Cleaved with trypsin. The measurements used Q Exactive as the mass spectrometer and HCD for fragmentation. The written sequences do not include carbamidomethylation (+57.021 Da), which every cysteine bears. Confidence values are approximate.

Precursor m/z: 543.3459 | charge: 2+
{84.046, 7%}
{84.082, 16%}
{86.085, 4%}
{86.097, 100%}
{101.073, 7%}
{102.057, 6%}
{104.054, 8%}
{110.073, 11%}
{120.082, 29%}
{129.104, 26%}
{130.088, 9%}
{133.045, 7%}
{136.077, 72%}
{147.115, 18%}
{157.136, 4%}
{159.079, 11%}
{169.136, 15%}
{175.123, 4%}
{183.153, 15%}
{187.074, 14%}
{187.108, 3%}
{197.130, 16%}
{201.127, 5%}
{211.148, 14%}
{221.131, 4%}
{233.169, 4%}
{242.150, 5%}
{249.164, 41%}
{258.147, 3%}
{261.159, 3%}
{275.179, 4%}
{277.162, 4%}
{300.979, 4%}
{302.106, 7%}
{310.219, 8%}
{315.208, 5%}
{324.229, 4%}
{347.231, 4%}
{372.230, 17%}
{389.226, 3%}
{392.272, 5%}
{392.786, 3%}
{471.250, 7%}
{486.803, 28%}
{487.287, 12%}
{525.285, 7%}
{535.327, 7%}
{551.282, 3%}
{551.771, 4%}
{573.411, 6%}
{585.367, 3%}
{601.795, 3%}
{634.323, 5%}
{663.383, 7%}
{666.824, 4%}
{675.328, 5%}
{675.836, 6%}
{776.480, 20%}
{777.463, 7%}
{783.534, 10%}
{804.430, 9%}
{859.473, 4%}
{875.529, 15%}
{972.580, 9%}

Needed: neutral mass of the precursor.
Using (m/z − 1.00728) × 2, the mass is 1084.677 Da.

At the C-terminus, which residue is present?
K (lysine).

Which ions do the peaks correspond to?
147.115: y(1); 275.179: y(2); 535.327: y(4); 663.383: y(5); 776.480: y(6); 875.529: y(7); 972.580: y(8); 486.803: y(8)++; 211.148: b(2); 310.219: b(3); 129.104: y(1)-H2O; 130.088: y(1)-NH3; 258.147: y(2)-NH3; 183.153: a(2); 389.226: int. IQF; 84.046: Imm-Q-NH3; 84.082: Imm-K-NH3; 86.097: Imm-L/I; 101.073: Imm-Q; 120.082: Imm-F

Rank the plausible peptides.
LPVIQFLQK
Assignment confidence: 99%
Other possibilities: none in contention

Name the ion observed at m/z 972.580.
m/z 972.580 = y(8); the last 8 residues (PVIQFLQK), charge 1+.

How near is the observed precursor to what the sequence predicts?
Theoretical m/z = 543.3395, thus error = +11.8 ppm.

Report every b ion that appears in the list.
b2 and b3.

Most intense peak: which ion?
The peak at m/z 86.097 is the ion Imm-L/I, which here means the immonium ion of leucine or isoleucine.